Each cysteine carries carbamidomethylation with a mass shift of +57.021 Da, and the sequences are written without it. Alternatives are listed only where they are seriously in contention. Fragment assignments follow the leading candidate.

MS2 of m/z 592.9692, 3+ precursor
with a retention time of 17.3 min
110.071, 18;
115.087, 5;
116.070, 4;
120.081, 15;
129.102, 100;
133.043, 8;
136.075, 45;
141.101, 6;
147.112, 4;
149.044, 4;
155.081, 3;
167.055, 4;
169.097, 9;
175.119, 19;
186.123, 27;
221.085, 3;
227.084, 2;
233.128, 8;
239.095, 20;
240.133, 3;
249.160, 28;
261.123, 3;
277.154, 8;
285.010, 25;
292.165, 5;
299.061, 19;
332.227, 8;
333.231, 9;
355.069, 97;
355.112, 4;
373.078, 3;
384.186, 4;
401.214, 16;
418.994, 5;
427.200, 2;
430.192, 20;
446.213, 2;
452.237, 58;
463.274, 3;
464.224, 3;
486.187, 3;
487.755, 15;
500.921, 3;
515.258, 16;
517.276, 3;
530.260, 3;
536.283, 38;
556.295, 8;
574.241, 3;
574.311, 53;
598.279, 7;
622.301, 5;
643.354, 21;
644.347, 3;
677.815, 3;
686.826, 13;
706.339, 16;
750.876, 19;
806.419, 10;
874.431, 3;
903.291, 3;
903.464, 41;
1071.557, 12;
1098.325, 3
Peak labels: 136.075 imm. Y, 141.101 int PA-CO, 169.097 int PA, 175.119 y1, 233.128 int PY-CO, 249.160 a2, 261.123 int PY, 277.154 b2, 292.165 int YK, 384.186 y3-NH3, 401.214 y3, 430.192 int KEGD, 452.237 y7++, 487.755 y8++, 500.921 y13+++, 515.258 y4, 536.283 y9++, 622.301 y11++, 643.354 y5, 677.815 y12-H2O++, 686.826 y12++, 706.339 b6, 750.876 y13++, 806.419 y6, 874.431 b8, 903.464 y7, 1071.557 y9
Leading candidate: LYKEGDPAPYKNPER (prob. 99%)
Monoisotopic mass: 1775.8842 Da
Error: +0.9 ppm
Explained intensity: 48%
Backbone bonds with an ion: 11 of 14
Order taken from the database: L1-Y2, G5-D6, P13-E14

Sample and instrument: Sampled organism(s): Homo sapiens. The sample: material: urine; clinical group: healthy; extract: protein fraction (ultrafiltration retentate, digested); fraction: fraction 7-9; method: LC-MS/MS, Q Exactive. The peptide ions were fragmented by HCD.